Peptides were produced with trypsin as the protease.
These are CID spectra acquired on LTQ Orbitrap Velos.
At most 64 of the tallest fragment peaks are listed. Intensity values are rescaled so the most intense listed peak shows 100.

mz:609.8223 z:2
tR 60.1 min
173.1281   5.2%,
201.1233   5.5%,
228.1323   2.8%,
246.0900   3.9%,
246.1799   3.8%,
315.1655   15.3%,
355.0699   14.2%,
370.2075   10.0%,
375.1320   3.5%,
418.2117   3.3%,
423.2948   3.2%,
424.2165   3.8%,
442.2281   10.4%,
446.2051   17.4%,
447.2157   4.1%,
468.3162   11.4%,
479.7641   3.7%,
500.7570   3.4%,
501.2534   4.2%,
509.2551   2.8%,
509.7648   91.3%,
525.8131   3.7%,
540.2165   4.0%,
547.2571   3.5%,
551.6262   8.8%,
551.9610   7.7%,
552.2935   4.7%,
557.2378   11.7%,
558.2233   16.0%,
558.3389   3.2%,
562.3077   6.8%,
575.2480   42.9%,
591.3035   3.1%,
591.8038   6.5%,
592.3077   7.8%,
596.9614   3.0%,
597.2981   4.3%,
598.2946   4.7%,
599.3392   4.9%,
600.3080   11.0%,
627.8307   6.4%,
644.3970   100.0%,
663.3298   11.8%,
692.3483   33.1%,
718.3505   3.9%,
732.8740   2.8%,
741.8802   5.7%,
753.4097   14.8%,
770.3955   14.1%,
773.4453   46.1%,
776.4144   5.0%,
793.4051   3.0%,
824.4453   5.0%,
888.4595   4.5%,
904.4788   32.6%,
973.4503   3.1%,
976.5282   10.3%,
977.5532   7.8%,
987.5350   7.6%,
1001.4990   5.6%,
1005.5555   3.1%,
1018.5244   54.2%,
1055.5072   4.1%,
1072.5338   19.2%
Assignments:
a(2) 173.1281
b(2) 201.1233
LN internal 228.1323
NM internal 246.0900
y(2) 246.1799
b(3) 315.1655
NME internal 375.1320
a(4) 418.2117
b(4) 446.2051
y(9)-H2O++ 500.7570
y(9)-NH3++ 501.2534
y(9)++ 509.7648
a(5) 547.2571
b(5)-H2O 557.2378
b(5)-NH3 558.2233
b(5) 575.2480
y(6) 644.3970
y(7) 773.4453
y(8) 904.4788
y(9)-NH3 1001.4990
y(9) 1018.5244
b(10)-NH3 1055.5072
b(10) 1072.5338
ID: SLNMEPTSLVK
P(correct): 99%
Not ruled out: n/a
Modifications: none
Formula: C52H91N13O18S
Share of listed intensity explained: 63%
Backbone bonds with an ion: 6 of 10
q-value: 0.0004
Neutral mass: 1217.630 Da